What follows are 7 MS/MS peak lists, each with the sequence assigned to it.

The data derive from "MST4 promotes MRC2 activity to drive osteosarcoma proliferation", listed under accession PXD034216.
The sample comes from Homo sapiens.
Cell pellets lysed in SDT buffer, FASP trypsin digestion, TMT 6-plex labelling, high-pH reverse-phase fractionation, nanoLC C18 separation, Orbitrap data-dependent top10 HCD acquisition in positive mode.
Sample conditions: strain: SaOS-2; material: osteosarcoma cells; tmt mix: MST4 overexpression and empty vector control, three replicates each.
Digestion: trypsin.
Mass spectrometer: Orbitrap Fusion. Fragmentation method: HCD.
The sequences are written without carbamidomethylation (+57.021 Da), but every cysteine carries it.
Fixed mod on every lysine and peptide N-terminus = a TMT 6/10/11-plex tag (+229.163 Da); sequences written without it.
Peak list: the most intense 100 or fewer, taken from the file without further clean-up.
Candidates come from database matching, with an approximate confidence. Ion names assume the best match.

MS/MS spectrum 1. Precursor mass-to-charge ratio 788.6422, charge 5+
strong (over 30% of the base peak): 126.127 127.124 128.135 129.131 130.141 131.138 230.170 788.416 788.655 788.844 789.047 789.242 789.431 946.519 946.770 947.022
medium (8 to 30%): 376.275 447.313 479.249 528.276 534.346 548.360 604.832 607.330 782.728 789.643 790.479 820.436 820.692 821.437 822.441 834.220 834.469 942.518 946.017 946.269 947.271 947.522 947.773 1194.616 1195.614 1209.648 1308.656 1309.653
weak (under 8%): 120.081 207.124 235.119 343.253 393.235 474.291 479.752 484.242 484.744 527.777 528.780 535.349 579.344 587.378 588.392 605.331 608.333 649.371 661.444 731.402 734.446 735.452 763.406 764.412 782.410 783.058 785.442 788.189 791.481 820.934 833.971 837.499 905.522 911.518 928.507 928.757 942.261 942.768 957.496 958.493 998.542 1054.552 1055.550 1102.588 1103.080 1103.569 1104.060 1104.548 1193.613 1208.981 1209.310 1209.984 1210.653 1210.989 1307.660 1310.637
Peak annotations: 126.127 = reporter ion; 127.124 = reporter ion; 128.135 = reporter ion; 129.131 = reporter ion; 130.141 = reporter ion; 131.138 = reporter ion; 230.170 = whole tag; 376.275 = y1; 393.235 = b1; 447.313 = y2; 474.291 = b2-H2O; 548.360 = y3; 579.344 = b9+++; 604.832 = b6++; 605.331 = b6++ 13C; 607.330 = b3; 608.333 = b3 13C; 661.444 = y4; 790.479 = y5; 791.481 = y5 13C; 905.522 = y6; 946.017 = y12++; 1102.588 = y15++
Putative IDs:
- YVDEKDVAKPSEEEQKELDEITAK | confident
Monoisotopic mass: 3938.1750 Da; Mass error: -0.1 ppm; Share of listed intensity explained: 29%; Source protein: Pre-mRNA-processing factor 17 (CDC40, O60508); Residues: 199-222

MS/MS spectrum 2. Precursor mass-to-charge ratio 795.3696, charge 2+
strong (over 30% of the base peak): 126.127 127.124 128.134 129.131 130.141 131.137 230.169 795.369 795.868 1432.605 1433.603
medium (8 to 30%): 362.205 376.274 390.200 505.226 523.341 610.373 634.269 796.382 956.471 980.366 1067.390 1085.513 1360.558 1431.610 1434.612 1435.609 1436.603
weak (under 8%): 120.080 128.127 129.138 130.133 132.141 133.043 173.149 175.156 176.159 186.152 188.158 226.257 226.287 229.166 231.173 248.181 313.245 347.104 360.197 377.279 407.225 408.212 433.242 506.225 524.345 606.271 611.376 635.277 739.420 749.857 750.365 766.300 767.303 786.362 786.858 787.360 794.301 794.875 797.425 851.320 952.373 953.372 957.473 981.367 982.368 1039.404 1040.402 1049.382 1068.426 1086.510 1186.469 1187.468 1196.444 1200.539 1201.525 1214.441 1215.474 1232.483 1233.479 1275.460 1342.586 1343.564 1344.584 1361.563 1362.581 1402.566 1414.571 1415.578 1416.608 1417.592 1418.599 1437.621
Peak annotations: 120.080 = imm. F; 126.127 = reporter ion; 127.124 = reporter ion; 128.127 = reporter ion; 128.134 = reporter ion; 129.131 = reporter ion; 129.138 = reporter ion; 130.133 = reporter ion; 130.141 = reporter ion; 131.137 = reporter ion; 132.141 = reporter ion 13C; 133.043 = imm. C(cam); 230.169 = whole tag; 231.173 = whole tag 13C; 362.205 = a1; 376.274 = y1; 377.279 = y1 13C; 390.200 = b1; 505.226 = b2; 506.225 = b2 13C; 523.341 = y2; 524.345 = y2 13C; 606.271 = a3; 610.373 = y3; 611.376 = y3 13C; 634.269 = b3; 635.277 = b3 13C; 739.420 = y4; 786.362 = p-H2O++; 786.858 = p-H2O++ 13C; 787.360 = p-H2O++ 13C2; 795.369 = p++; 795.868 = p++ 13C; 851.320 = b5; 952.373 = a6; 953.372 = a6 13C; 956.471 = y6; 957.473 = y6 13C; 980.366 = b6; 981.367 = b6 13C; 982.368 = b6 13C2; 1039.404 = a7; 1040.402 = a7 13C; 1049.382 = b7-H2O; 1067.390 = b7; 1085.513 = y7; 1086.510 = y7 13C; 1196.444 = b8-H2O; 1200.539 = y8
Putative IDs:
- CDECGESFK | confident
Monoisotopic mass: 1588.7267 Da; Mass error: -1.3 ppm; Share of listed intensity explained: 77%; Source protein: Zinc finger protein 22 (ZNF22, P17026); Residues: 113-121

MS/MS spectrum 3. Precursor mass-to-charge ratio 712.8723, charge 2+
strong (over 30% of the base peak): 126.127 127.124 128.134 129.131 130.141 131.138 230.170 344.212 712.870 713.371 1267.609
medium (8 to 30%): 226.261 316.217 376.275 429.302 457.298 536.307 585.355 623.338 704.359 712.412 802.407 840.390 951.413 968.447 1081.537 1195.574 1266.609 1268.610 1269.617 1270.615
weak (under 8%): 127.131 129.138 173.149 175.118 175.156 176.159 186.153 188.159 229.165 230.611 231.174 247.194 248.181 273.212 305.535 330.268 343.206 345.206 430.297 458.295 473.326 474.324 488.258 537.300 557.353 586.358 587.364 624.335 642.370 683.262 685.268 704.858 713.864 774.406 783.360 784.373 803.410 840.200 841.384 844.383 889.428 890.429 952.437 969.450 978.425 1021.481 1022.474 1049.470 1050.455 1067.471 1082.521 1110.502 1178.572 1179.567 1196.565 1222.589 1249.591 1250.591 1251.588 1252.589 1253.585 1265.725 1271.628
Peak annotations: 126.127 = reporter ion; 127.124 = reporter ion; 127.131 = reporter ion; 128.134 = reporter ion; 129.131 = reporter ion; 129.138 = reporter ion; 130.141 = reporter ion; 131.138 = reporter ion; 230.170 = whole tag; 231.174 = whole tag 13C; 316.217 = a1; 344.212 = b1; 376.275 = y1; 429.302 = a2; 457.298 = b2; 536.307 = y2; 557.353 = a3; 585.355 = b3; 586.358 = b3 13C; 587.364 = b3 13C2; 623.338 = y3; 642.370 = b4; 704.359 = p-NH3++; 704.858 = p-NH3++ 13C; 712.870 = p++; 713.371 = p++ 13C; 783.360 = y4; 802.407 = b5; 803.410 = b5 13C; 840.390 = y5; 889.428 = b6; 890.429 = b6 13C; 951.413 = y6-NH3; 968.447 = y6; 969.450 = y6 13C; 1021.481 = a7; 1049.470 = b7; 1081.537 = y7
Putative IDs:
- NIQGCSCK | confident
Monoisotopic mass: 1423.7318 Da; Mass error: -1.2 ppm; Share of listed intensity explained: 76%

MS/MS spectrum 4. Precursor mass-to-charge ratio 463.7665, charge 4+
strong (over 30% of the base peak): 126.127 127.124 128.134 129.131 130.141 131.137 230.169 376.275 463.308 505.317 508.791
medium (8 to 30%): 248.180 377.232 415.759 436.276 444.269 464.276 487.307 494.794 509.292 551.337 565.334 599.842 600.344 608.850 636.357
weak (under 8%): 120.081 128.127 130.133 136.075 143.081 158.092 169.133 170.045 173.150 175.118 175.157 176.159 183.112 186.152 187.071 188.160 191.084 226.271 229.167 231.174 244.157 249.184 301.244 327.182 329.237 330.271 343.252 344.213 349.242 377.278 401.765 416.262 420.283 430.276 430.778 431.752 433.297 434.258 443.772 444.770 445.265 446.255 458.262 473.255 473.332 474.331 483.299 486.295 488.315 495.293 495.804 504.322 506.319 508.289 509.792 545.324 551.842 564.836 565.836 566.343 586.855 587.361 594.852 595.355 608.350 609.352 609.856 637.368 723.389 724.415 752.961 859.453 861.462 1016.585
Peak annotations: 126.127 = reporter ion; 127.124 = reporter ion; 128.127 = reporter ion; 128.134 = reporter ion; 129.131 = reporter ion; 130.133 = reporter ion; 130.141 = reporter ion; 131.137 = reporter ion; 187.071 = internal-GE; 230.169 = whole tag; 231.174 = whole tag 13C; 244.157 = y2-H2O++; 344.213 = b1; 376.275 = y1; 377.278 = y1 13C; 415.759 = b3++; 416.262 = b3++ 13C; 444.269 = b4++; 444.770 = b4++ 13C; 445.265 = a2; 473.255 = b2; 487.307 = y2-H2O; 505.317 = y2; 506.319 = y2 13C; 508.791 = b5++; 509.292 = b5++ 13C; 509.792 = b5++ 13C2; 565.334 = b6++; 565.836 = b6++ 13C; 566.343 = b6++ 13C2; 599.842 = b7-H2O++; 600.344 = b7-H2O++ 13C; 608.850 = b7++; 609.352 = b7++ 13C; 609.856 = b7++ 13C2; 636.357 = y3; 723.389 = y4; 1016.585 = b5
Putative IDs:
- NEKGEISMEK | confident
Monoisotopic mass: 1851.0380 Da; Mass error: -0.6 ppm; Share of listed intensity explained: 61%; Source protein: Microfibrillar-associated protein 1 (MFAP1, P55081); Residues: 24-33

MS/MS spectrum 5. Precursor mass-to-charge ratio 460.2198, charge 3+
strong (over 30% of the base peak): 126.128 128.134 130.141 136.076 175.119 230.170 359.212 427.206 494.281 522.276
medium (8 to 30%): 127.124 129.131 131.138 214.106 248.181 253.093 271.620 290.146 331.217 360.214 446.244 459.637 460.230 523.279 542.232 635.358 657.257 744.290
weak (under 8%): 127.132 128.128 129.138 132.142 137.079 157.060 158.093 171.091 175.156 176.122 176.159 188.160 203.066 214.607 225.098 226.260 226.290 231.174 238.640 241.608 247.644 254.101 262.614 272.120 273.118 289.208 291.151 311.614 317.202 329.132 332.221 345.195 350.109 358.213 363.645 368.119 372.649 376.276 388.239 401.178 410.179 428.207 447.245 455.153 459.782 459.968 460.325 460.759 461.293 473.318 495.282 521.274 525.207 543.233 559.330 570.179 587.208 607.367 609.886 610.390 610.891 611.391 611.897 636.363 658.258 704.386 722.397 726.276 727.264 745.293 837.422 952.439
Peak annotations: 126.128 = reporter ion; 127.124 = reporter ion; 127.132 = reporter ion; 128.128 = reporter ion; 128.134 = reporter ion; 129.131 = reporter ion; 129.138 = reporter ion; 130.141 = reporter ion; 131.138 = reporter ion; 132.142 = reporter ion 13C; 136.076 = imm. Y; 137.079 = imm. Y 13C; 158.093 = y1-NH3; 175.119 = y1; 176.122 = y1 13C; 203.066 = internal-SD; 214.106 = y3++; 214.607 = y3++ 13C; 225.098 = internal-DH-CO; 230.170 = whole tag; 231.174 = whole tag 13C; 253.093 = internal-DH; 262.614 = y4-H2O++; 271.620 = y4++; 272.120 = y4++ 13C; 273.118 = y2-NH3; 290.146 = y2; 291.151 = y2 13C; 329.132 = y5++; 331.217 = a1; 332.221 = a1 13C; 359.212 = b1; 360.214 = b1 13C; 363.645 = y6-H2O++; 368.119 = internal-DDH; 372.649 = y6++; 410.179 = y3-NH3; 427.206 = y3; 428.207 = y3 13C; 455.153 = internal-SDDH; 494.281 = a2; 495.282 = a2 13C; 522.276 = b2; 523.279 = b2 13C; 525.207 = y4-NH3; 542.232 = y4; 543.233 = y4 13C; 607.367 = a3; 635.358 = b3; 636.363 = b3 13C; 657.257 = y5; 658.258 = y5 13C; 704.386 = b4-H2O; 722.397 = b4; 726.276 = y6-H2O; 727.264 = y6-NH3; 744.290 = y6; 745.293 = y6 13C; 837.422 = b5; 952.439 = b6
Putative IDs:
- EYISDDHDR | confident
Monoisotopic mass: 1377.6364 Da; Mass error: +0.9 ppm; Share of listed intensity explained: 85%; Source protein: E3 ubiquitin-protein ligase UBR1 (UBR1, Q8IWV7); Residues: 402-410

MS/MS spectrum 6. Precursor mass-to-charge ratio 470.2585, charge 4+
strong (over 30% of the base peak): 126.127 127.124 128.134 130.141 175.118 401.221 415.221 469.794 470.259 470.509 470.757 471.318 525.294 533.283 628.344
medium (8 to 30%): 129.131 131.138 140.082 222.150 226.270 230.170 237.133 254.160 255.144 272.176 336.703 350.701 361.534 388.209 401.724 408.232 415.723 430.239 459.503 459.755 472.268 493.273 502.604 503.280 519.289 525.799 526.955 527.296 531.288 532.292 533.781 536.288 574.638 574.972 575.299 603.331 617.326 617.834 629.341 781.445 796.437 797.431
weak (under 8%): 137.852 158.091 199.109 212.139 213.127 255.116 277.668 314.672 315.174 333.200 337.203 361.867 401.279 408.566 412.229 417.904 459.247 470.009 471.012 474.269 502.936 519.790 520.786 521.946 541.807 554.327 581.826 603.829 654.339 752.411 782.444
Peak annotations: 126.127 = reporter ion; 127.124 = reporter ion; 128.134 = reporter ion; 129.131 = reporter ion; 130.141 = reporter ion; 131.138 = reporter ion; 158.091 = y1-NH3; 175.118 = y1; 199.109 = internal-PT; 222.150 = b2++; 230.170 = whole tag; 254.160 = y2-H2O; 255.144 = y2-NH3; 272.176 = y2; 277.668 = b3-NH3++; 314.672 = y6++; 350.701 = b4++; 361.534 = b7+++; 361.867 = b7+++ 13C; 412.229 = y4-H2O; 415.221 = b5++; 415.723 = b5++ 13C; 430.239 = y4; 470.259 = p++++; 470.509 = p++++ 13C; 470.757 = p++++ 13C2; 502.604 = b12+++; 502.936 = b12+++ 13C; 525.294 = y10++; 525.799 = y10++ 13C; 531.288 = y5; 532.292 = y5 13C; 533.283 = b7-NH3++; 533.781 = b7-NH3++ 13C; 536.288 = b13+++; 541.807 = b7++; 554.327 = b3-NH3; 617.326 = b9-NH3++; 628.344 = y6; 654.339 = y12++; 796.437 = y8
Putative IDs:
- GRQEEPRPAPTGTPR | confident
Monoisotopic mass: 1877.0070 Da; Mass error: -1.1 ppm; Share of listed intensity explained: 64%; Source protein: LisH domain-containing protein ARMC9 (ARMC9, Q7Z3E5); Residues: 724-738

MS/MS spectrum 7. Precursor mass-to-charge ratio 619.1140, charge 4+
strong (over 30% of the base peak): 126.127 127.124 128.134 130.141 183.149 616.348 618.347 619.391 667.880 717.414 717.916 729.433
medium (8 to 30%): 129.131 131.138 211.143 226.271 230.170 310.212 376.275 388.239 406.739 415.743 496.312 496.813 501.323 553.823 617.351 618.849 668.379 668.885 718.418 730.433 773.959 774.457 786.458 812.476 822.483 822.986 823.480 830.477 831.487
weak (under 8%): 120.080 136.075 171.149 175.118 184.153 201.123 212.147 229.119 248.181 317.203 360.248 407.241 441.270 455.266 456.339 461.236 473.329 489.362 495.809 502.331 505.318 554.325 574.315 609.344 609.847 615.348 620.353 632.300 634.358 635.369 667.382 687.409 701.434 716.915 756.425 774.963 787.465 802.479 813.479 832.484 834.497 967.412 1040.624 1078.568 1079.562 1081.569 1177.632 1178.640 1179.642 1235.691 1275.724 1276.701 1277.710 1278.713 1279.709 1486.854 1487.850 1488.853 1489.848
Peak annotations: 126.127 = reporter ion; 127.124 = reporter ion; 128.134 = reporter ion; 129.131 = reporter ion; 130.141 = reporter ion; 131.138 = reporter ion; 183.149 = internal-PI-CO; 184.153 = internal-PI-CO 13C; 201.123 = internal-ID-CO; 211.143 = internal-PI; 212.147 = internal-PI 13C; 229.119 = internal-ID; 230.170 = whole tag; 310.212 = internal-PIV; 317.203 = b1; 360.248 = a2; 376.275 = y1; 388.239 = b2; 441.270 = internal-IVVE; 473.329 = a3; 496.312 = y4++; 496.813 = y4++ 13C; 501.323 = b3; 502.331 = b3 13C; 505.318 = y2; 553.823 = y5++; 554.325 = y5++ 13C; 609.344 = y6-H2O++; 609.847 = y6-H2O++ 13C; 616.348 = b4; 617.351 = b4 13C; 634.358 = y3; 667.880 = y7++; 668.379 = y7++ 13C; 668.885 = y7++ 13C2; 701.434 = a5; 717.414 = y8++; 717.916 = y8++ 13C; 718.418 = y8++ 13C2; 729.433 = b5; 730.433 = b5 13C; 773.959 = y9++; 774.457 = y9++ 13C; 774.963 = y9++ 13C2; 812.476 = b6-H2O; 813.479 = b6-H2O 13C; 822.483 = y10++; 822.986 = y10++ 13C; 830.477 = b6; 831.487 = b6 13C; 832.484 = b6 13C2; 1040.624 = b8; 1235.691 = y6
Putative IDs:
- SAIDLTPIVVEDKEEK | confident
Monoisotopic mass: 2472.4296 Da; Mass error: -1.1 ppm; Share of listed intensity explained: 74%; Source protein: Chromodomain-helicase-DNA-binding protein 4 (CHD4, Q14839); Residues: 1648-1663